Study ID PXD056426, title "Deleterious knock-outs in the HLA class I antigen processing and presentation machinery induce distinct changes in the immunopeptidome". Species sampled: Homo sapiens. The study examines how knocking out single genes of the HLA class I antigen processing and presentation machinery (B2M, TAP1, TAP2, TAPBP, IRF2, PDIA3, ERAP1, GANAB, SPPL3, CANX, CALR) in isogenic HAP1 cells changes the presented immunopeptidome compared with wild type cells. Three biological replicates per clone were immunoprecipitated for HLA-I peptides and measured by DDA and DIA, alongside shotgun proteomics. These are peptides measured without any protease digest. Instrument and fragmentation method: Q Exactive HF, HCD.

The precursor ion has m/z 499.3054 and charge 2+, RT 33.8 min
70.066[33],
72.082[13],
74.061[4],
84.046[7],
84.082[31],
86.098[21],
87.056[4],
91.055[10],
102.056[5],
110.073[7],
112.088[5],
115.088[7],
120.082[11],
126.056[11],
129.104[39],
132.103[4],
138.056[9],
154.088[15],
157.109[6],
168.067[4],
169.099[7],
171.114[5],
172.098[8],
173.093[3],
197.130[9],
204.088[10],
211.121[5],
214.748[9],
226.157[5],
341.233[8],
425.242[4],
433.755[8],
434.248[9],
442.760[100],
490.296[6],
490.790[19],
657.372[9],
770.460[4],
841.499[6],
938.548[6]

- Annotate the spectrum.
  70.066 (immonium P) | 86.098 (immonium L/I) | 87.056 (immonium N) | 112.088 (immonium R-NH3) | 132.103 (y1) | 211.121 (b2-NH3) | 341.233 (b3) | 425.242 (b8-NH3^2) | 433.755 (b8^2) | 490.296 (precursor-H2O^2) | 490.790 (precursor-NH3^2) | 657.372 (y6) | 770.460 (y7) | 841.499 (y8)

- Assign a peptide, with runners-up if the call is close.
  RAIPASNRL
Chance of being right: 99%
Not ruled out: n/a

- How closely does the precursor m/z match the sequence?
  m/z calculated: 499.2987. Resulting error: +13.4 ppm.

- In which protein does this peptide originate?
  DNA excision repair protein ERCC-6-like (ERCC6L, Q2NKX8), residues 245 to 253.

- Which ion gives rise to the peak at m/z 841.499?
  The ion observed at m/z 841.499 is y8. It represents the last 8 residues (AIPASNRL), charge 1+.